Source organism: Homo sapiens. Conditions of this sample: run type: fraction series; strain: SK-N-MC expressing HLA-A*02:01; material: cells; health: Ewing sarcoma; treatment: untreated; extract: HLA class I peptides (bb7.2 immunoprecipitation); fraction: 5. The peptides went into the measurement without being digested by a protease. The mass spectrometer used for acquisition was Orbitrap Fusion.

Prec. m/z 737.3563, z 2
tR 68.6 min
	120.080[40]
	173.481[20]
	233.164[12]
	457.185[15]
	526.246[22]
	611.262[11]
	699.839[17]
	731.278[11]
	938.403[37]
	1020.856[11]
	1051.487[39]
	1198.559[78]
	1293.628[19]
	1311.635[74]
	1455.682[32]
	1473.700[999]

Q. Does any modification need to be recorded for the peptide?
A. Yes, the peptide has oxidation on M2.

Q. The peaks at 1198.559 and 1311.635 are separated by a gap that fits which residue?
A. The match is leucine or isoleucine (L/I): gap 113.076, residue mass 113.084.

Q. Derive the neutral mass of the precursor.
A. (m/z − 1.00728) × 2 = 1472.698 Da.

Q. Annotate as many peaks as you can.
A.
Imm-F 120.08
b4 457.19
b10^2 526.25
b6 611.26
b13^2 699.84
b9 938.40
b10 1051.49
b11 1198.56
b12-H2O 1293.63
b12 1311.64
prec 1473.70

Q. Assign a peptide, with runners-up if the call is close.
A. AM[Oxidation]HTPGPTELFISG (99%)

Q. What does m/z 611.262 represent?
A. m/z 611.262 = b6; the first 6 residues (AMHTPG), charge 1+.